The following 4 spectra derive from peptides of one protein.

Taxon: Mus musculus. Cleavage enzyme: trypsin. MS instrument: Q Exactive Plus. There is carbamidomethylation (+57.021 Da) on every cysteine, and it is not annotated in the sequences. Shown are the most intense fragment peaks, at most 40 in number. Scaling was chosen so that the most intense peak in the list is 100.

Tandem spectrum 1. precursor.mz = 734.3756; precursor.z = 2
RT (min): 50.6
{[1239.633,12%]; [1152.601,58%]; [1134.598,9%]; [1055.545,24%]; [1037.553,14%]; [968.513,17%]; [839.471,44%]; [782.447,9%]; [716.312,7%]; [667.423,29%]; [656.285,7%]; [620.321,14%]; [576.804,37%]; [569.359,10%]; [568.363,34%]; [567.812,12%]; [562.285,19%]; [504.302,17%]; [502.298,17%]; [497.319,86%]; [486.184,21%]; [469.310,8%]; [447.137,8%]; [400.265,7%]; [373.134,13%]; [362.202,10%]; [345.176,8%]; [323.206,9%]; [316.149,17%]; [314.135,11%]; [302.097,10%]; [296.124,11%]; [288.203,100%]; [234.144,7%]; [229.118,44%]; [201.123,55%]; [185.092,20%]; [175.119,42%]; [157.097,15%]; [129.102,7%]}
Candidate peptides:
  DLSPSEGDVAPPKR [99%]
Annotation: 157.097 int. SP-CO | 175.119 y1 | 185.092 int. SP | 201.123 a2 | 229.118 b2 | 296.124 int. PSE-H2O | 302.097 int. EGD | 314.135 int. PSE | 316.149 b3 | 323.206 int. PPK | 400.265 y3 | 486.184 int. PSEGD | 497.319 y4 | 568.363 y5 | 576.804 y11(2+) | 620.321 y12(2+) | 667.423 y6 | 782.447 y7 | 839.471 y8 | 968.513 y9 | 1055.545 y10 | 1134.598 y11-H2O | 1152.601 y11 | 1239.633 y12

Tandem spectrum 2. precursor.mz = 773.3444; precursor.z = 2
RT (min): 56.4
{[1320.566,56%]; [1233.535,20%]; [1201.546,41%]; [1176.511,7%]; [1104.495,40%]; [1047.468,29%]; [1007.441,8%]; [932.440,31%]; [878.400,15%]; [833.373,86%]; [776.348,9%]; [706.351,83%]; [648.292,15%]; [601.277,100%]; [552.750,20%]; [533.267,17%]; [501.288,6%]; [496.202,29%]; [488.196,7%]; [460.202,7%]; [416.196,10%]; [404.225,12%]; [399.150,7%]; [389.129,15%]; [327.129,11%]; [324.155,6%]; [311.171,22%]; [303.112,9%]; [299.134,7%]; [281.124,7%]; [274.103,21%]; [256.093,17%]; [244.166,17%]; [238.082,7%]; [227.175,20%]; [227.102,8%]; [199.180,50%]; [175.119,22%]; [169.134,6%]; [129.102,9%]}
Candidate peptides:
  EGSAPPEGDPAFSER [99%]
Annotation: 175.119 y1 | 227.102 int. PE | 256.093 b3-H2O | 274.103 b3 | 324.155 int. PPE | 327.129 b4-H2O | 399.150 int. PEGD | 496.202 int. PPEGD | 552.750 y10(2+) | 601.277 y11(2+) | 706.351 y6 | 878.400 y8 | 1007.441 y9 | 1104.495 y10 | 1201.546 y11
Another precursor seems to contribute: LLSGEDVGQDEGATR [z=2] - 227.175 b2 | 404.225 y4 | 533.267 y5 | 648.292 y6 | 776.348 y7 | 833.373 y8 | 932.440 y9 | 1047.468 y10 | 1176.511 y11 | 1233.535 y12 | 1320.566 y13

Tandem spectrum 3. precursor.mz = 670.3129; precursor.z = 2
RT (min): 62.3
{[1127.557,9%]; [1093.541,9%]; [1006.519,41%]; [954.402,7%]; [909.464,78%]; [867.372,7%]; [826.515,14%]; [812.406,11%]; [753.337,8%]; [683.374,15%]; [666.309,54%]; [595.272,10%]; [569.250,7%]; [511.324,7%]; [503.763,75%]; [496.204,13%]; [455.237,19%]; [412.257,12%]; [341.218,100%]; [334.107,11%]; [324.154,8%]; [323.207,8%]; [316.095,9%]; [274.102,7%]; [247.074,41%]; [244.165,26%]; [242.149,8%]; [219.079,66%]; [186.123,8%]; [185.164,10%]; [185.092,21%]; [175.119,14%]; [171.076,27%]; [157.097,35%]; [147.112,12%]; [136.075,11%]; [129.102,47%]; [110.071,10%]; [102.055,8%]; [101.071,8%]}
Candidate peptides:
  DMSPPEGDVAPPK [99%]
Annotation: 102.055 imm. E | 129.102 y1-H2O | 147.112 y1 | 157.097 int. SP-CO | 185.092 int. SP | 219.079 a2 | 244.165 y2 | 247.074 b2 | 316.095 b3-H2O | 323.207 y3-H2O | 324.154 int. PPE | 334.107 b3 | 341.218 y3 | 412.257 y4 | 455.237 y9(2+) | 496.204 int. PPEGD | 503.763 y10(2+) | 511.324 y5 | 595.272 int. PPEGDV | 683.374 y7 | 812.406 y8 | 909.464 y9 | 1006.519 y10 | 1093.541 y11

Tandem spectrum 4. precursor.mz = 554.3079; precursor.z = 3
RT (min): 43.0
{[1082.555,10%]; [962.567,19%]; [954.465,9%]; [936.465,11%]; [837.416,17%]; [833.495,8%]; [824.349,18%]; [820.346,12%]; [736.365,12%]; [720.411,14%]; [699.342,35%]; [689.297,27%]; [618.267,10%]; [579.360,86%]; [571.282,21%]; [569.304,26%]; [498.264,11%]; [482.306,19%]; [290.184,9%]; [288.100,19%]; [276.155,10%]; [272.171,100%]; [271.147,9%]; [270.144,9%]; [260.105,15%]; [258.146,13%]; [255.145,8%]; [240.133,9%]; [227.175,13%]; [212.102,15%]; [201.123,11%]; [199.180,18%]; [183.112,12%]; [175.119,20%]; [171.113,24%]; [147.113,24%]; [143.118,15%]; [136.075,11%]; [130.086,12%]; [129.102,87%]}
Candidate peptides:
  TRSPEQPGTKPPLPR [99%]
Annotation: 175.119 y1 | 255.145 y2-NH3 | 272.171 y2 | 290.184 y5(2+) | 482.306 y4 | 571.282 b5 | 579.360 y5 | 699.342 b6 | 954.465 b9 | 962.567 y9 | 1082.555 b10

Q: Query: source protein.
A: Capping protein inhibiting regulator of actin like (Cracdl, E9Q3M9).

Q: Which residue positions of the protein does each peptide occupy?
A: EGSAPPEGDPAFSER (420-434), DMSPPEGDVAPPK (505-517), DLSPSEGDVAPPKR (610-623), TRSPEQPGTKPPLPR (959-973).

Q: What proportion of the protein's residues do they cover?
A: The peptides include 57 of the 1175 residues of the protein (5%).